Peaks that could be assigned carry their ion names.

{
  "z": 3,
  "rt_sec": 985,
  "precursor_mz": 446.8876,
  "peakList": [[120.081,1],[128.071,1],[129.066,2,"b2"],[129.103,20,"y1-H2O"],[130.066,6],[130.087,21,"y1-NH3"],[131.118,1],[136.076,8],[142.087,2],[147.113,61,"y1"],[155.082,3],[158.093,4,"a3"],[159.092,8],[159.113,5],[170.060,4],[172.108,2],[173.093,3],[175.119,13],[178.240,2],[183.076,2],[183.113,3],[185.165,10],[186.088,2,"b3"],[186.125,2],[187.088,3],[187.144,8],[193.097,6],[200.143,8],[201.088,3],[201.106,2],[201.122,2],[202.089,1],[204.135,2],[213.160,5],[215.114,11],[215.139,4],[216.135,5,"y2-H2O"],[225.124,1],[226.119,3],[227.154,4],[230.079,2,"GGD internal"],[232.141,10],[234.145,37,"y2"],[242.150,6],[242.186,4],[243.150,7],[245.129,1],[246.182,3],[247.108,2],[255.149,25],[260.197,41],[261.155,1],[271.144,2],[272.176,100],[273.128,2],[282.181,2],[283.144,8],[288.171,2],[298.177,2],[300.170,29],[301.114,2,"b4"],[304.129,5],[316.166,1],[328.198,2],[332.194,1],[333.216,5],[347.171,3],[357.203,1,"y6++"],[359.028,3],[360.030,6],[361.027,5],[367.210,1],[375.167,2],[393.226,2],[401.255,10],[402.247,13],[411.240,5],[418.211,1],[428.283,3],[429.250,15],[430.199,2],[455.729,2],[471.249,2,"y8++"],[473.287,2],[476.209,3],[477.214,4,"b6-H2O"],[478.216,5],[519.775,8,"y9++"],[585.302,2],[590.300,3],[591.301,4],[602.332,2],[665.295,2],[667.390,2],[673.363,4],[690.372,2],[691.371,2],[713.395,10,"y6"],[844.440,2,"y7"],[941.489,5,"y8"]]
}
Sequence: AGGDPPMPERPSK (99%)
Modifications: none
Precursor mass error: +0.9 ppm
Matched intensity: 27%
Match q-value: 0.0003

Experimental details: Species of origin: Moorella thermoacetica ATCC 39073. For digestion, trypsin was used. Run on Orbitrap Fusion Lumos, fragmented with HCD.